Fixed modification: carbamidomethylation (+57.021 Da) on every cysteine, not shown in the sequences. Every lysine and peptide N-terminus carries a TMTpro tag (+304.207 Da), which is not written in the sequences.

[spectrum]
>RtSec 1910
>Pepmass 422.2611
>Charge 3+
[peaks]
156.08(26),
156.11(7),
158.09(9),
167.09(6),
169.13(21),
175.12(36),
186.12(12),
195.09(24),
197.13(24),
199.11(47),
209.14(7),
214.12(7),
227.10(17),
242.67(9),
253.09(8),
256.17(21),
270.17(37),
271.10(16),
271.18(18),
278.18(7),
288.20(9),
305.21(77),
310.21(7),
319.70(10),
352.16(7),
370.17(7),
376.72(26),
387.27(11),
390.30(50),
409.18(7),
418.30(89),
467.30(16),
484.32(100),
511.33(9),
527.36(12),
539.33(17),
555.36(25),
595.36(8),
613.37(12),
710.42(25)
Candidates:
1. IHPEPVIR - near certain
Bond coverage: 7 of 7 | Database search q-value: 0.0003 | From protein: SET binding factor 1 (Sbf1, M0RAP5) | Protein's organism: Rattus norvegicus | Neutral mass: 1263.761 Da
Peak assignments: {"484.32": "y4", "418.30": "b1", "305.21": "cleaved tag", "390.30": "a1", "199.11": "internal-PE-CO", "175.12": "y1", "710.42": "y6", "555.36": "b2", "197.13": "internal-PV", "169.13": "internal-PV-CO", "271.18": "y2-NH3", "227.10": "internal-PE", "467.30": "y4-NH3", "613.37": "y5", "527.36": "a2", "387.27": "y3", "288.20": "y2", "242.67": "y4²⁺", "158.09": "y1-NH3", "595.36": "y5-H2O", "278.18": "b2²⁺", "310.21": "internal-PVI"}

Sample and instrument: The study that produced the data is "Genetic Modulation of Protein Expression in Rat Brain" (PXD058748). Source species: Rattus norvegicus. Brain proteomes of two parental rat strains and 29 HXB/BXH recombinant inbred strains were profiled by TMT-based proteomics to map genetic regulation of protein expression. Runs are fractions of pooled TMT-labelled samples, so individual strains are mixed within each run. Experimental condition: material: whole brain. The proteins were cleaved with trypsin. Setup: Orbitrap Fusion, HCD.